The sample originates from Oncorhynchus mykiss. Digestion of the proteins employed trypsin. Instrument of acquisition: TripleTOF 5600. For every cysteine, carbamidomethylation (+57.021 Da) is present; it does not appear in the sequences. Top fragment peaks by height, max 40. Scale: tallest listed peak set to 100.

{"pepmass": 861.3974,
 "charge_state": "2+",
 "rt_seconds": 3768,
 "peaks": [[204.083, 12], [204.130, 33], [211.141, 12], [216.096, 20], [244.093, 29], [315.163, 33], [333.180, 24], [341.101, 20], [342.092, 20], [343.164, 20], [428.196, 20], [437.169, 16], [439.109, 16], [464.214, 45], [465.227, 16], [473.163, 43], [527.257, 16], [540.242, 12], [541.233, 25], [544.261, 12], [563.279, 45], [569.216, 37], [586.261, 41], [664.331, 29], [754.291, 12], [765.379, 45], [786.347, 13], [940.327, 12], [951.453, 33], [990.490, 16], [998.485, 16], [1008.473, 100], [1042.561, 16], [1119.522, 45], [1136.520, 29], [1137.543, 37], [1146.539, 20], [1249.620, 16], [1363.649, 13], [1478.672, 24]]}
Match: NEDNLQGWTTVMEGK
Chance of being right: 0.99
PTMs: none | Elemental formula: C72H112N20O27S | Calculated mass: 1720.7726 Da | Precursor error: +4.4 ppm | Matched intensity: 68% | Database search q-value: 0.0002 | Species: Oncorhynchus mykiss | Measured neutral mass: 1720.780 Da | Order not fixed by the main ion series: N1-E2, G14-K15
Fragment ions:
* 204.130 = y_2
* 216.096 = a_2
* 244.093 = b_2
* 315.163 = y_3-H2O
* 333.180 = y_3
* 341.101 = b_3-H2O
* 342.092 = b_3-NH3
* 464.214 = y_4
* 473.163 = b_4
* 563.279 = y_5
* 569.216 = b_5-NH3
* 664.331 = y_6
* 754.291 = b_7-NH3
* 765.379 = y_7
* 951.453 = y_8
* 990.490 = y_9-H2O
* 1008.473 = y_9
* 1119.522 = y_10-NH3
* 1136.520 = y_10
* 1249.620 = y_11
* 1363.649 = y_12
* 1478.672 = y_13